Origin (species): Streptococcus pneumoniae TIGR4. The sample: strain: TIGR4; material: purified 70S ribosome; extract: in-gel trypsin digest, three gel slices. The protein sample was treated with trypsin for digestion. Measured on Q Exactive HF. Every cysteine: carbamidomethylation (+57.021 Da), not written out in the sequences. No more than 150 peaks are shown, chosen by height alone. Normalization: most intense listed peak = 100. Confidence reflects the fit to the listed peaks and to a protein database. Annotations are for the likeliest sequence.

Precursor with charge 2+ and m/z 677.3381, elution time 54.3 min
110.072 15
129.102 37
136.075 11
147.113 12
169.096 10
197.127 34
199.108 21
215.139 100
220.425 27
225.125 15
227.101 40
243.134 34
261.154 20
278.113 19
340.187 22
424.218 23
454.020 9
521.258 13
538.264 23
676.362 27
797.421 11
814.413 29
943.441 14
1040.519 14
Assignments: y1 +K (147.113); y2 +N (261.154); y3 +Y (424.218); y4 +N (538.264); y6 +LY (814.413); y7 +E (943.441); y8 +P (1040.519); b2 +EI (243.134); y1-H2O (129.102); b2-H2O (225.125); a2 (215.139); int AP (169.096); int PE-CO (199.108); int PE (227.101); int YN (278.113); int PEL (340.187); Imm-Y (136.075)
Matches:
- EIAPELYNYNK (99%)
Formula: C62H92N14O20 | Intensity explained: 77% | Protein: Transcriptional regulator (SP_0767, A0A0H2UPA1) | Organism: Streptococcus pneumoniae | Measured neutral mass: 1352.662 Da | Order taken from the database: E1-I2, L6-Y7